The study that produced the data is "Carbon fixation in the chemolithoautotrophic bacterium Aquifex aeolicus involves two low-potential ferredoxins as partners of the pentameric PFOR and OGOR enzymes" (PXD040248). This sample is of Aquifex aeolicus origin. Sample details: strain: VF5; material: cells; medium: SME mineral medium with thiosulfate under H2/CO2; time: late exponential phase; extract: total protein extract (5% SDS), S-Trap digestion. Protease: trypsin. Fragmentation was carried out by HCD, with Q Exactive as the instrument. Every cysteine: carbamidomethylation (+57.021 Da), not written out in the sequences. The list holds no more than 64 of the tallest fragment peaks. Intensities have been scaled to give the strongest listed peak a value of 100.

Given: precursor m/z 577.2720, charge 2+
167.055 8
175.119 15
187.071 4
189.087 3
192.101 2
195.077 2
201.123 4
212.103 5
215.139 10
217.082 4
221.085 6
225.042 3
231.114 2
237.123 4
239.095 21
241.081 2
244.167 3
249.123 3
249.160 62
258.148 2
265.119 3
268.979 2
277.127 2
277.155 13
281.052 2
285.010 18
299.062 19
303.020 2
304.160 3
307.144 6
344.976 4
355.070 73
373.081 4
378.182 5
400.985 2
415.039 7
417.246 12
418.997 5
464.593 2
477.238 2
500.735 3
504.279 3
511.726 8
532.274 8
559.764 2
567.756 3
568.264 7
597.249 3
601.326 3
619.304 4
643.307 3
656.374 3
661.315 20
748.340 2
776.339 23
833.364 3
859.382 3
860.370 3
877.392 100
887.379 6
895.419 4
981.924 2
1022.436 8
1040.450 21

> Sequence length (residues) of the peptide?
9 residues in total.

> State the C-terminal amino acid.
Arginine [R].

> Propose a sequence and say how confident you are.
1. LYTDEDLER, probability 0.99

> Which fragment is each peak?
175.119 = y1 | 189.087 = int. TD-CO | 217.082 = int. TD | 237.123 = int. YT-CO | 249.160 = a2 | 265.119 = int. YT | 277.155 = b2 | 304.160 = y2 | 417.246 = y3 | 511.726 = y8-H2O^2+ | 532.274 = y4 | 568.264 = precursor-H2O^2+ | 643.307 = y5-H2O | 661.315 = y5 | 776.339 = y6 | 859.382 = y7-H2O | 860.370 = y7-NH3 | 877.392 = y7 | 1022.436 = y8-H2O | 1040.450 = y8

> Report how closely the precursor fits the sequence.
theoretical_mz=577.2722; error=-0.4 ppm.